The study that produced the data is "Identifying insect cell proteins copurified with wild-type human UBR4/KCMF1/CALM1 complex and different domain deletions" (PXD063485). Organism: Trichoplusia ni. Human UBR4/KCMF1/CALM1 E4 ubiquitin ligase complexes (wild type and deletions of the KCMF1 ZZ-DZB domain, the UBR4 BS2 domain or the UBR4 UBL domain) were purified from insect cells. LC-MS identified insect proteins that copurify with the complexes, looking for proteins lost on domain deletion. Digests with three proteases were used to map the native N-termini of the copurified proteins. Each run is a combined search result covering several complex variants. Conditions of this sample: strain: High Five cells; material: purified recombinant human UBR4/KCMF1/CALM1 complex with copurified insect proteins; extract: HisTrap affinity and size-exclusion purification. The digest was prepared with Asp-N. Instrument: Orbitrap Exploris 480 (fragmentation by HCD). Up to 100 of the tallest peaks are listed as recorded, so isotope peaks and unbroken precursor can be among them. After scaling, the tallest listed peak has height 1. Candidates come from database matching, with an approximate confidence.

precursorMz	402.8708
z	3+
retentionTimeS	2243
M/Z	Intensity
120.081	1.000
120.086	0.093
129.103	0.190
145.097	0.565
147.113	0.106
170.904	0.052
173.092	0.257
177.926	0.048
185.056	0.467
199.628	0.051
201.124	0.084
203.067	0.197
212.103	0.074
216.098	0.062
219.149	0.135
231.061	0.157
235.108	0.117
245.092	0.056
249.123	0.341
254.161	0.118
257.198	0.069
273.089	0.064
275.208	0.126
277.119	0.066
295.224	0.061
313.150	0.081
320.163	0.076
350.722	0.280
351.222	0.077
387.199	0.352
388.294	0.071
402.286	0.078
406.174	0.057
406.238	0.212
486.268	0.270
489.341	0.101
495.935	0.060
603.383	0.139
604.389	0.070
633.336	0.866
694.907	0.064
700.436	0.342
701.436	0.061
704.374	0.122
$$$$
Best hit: DDFEPNTIKK, very strong, 99%
Matched intensity: 41%; Bond coverage: 7 of 9; Peptide ends: one end was not made by the enzyme; Stretches of unproven order: F3-E4
Annotation:
F immonium: 120.08
y1-H2O: 129.10
y1: 147.11
a2: 203.07
b2: 231.06
y2-H2O: 257.20
y2: 275.21
internal PNT: 313.15
y6²⁺: 350.72
y6²⁺ 13C: 351.22
y3: 388.29
y7-H2O²⁺: 406.24
y4: 489.34
y5: 603.38
y5 13C: 604.39
y6: 700.44
y6 13C: 701.44